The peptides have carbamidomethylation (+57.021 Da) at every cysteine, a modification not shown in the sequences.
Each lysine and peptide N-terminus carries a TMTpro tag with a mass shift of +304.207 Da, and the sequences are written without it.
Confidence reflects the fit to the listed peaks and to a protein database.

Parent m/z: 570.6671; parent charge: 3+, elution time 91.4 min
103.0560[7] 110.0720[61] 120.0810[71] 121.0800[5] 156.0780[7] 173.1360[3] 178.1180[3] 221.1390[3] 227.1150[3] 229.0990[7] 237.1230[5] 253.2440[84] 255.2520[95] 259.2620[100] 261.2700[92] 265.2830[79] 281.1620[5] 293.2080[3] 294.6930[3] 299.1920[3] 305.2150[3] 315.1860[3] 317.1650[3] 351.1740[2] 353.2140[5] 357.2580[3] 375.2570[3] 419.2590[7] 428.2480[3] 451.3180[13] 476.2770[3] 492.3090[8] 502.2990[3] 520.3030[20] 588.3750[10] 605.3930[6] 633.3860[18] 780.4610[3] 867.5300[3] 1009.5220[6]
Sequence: GGTLFGGDIHK (very strong)
Mass error: +2.2 ppm
Bonds covered: 7 of 10
Observed mass: 1708.979 Da
Order not fixed by the main ion series: G1-G2, G6-D8
Peak labels: 451.3180: y1+ | 588.3750: y2+ | 294.6930: y2++ | 419.2590: b2+ | 520.3030: b3+ | 633.3860: b4+ | 780.4610: b5+ | 1009.5220: b8+ | 428.2480: y5-H2O++ | 502.2990: b3-H2O+ | 492.3090: a3+ | 605.3930: a4+ | 110.0720: imm H | 120.0810: imm F | 305.2150: intact tag

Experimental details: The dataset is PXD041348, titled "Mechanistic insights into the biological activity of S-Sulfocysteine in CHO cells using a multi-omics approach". The origin of the sample is Cricetulus griseus. Sample details: run type: fraction series; strain: CHO-K1 GS; material: cells; extract: tryptic peptides, high pH reversed-phase fraction; fraction: fraction 3. Protein digestion was performed with trypsin. Spectra from timsTOF Pro.